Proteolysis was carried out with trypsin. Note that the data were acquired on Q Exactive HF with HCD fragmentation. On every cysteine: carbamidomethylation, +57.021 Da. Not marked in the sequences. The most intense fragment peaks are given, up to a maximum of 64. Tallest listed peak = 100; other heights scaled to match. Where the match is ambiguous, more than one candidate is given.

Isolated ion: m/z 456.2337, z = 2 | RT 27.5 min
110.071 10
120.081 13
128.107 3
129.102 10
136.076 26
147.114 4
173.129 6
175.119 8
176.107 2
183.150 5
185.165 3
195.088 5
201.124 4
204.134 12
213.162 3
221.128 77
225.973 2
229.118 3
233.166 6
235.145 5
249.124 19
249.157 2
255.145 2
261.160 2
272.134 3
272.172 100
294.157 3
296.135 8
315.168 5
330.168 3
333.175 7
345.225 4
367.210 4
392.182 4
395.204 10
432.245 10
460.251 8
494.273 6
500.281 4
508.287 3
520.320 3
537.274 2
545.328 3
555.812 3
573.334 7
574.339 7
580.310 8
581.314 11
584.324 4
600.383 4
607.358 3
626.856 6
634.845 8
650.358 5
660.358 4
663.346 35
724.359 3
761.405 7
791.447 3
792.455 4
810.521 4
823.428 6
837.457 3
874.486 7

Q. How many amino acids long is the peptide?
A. Peptide length = 7 residues.

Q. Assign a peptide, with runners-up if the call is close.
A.
1. TFYIDPR 0.85

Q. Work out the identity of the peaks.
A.
y2	272.17
a2	221.13
y5	663.35
immonium Y	136.08
b2	249.12
immonium F	120.08
y1	175.12
internal ID-CO	201.12
y4	500.28
internal YID	392.18
internal ID	229.12
y2-NH3	255.15
Likely interfering peptide: KPEGPAPIIDAVR [z=3] - y3 345.23, y4 460.25, y5 573.33, b6 580.31